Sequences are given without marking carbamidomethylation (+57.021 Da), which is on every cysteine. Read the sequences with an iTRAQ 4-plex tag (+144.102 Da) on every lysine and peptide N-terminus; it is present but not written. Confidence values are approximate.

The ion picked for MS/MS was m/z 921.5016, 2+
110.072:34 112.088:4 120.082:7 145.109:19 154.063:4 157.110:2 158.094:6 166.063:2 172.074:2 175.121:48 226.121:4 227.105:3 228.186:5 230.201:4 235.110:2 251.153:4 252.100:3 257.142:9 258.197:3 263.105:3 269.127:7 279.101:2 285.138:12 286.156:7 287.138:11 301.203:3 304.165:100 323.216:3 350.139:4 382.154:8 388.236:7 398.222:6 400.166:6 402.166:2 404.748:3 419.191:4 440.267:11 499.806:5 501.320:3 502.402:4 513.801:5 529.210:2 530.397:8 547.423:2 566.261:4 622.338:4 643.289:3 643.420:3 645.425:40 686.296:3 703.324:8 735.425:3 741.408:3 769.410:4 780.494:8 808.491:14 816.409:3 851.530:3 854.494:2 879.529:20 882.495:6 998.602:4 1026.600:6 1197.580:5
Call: LKDYAFIHFDER - secure
Modified residues: only the fixed ones | Formula: C81[13C]6H128N20[15N]2O22 | Calculated monoisotopic mass: 1840.9716 Da | Share of listed intensity explained: 83% | Cleavages seen: 11 of 11 | Protein match: Heterogeneous nuclear ribonucleoprotein Q (SYNCRIP, O60506) | Location: 370-381 | Taxon: Homo sapiens | Precursor neutral mass: 1840.989 Da | Order not shown by the fragments: none
What each peak is: 110.072 H immonium; 112.088 R-NH3 immonium; 120.082 F immonium; 145.109 cleaved tag; 157.110 y1-H2O; 158.094 y1-NH3; 175.121 y1; 230.201 a1; 235.110 YA internal; 251.153 IH internal; 257.142 HF-CO internal; 258.197 b1; 263.105 FD internal; 279.101 DY internal; 285.138 HF internal; 286.156 y2-H2O; 287.138 y2-NH3; 304.165 y2; 350.139 DYA internal; 388.236 KD internal; 398.222 FIH internal; 400.166 HFD internal; 402.166 y3-NH3; 419.191 y3; 502.402 a2; 513.801 b6 2+; 529.210 HFDE internal; 530.397 b2; 566.261 y4; 622.338 KDYA internal; 645.425 b3; 686.296 y5-NH3; 703.324 y5; 780.494 a4; 808.491 b4; 816.409 y6; 851.530 a5; 879.529 b5; 998.602 a6; 1026.600 b6; 1197.580 y9

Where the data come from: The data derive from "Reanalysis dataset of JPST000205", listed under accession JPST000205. This one is from Homo sapiens. Experimental condition: strain: HCT116; material: cells; health: colorectal cancer; itraq mix: metastatic clone (116, 117) vs non-metastatic parent clone (114, 115). Peptides were produced with trypsin as the protease. Instrument used: LTQ Orbitrap Velos.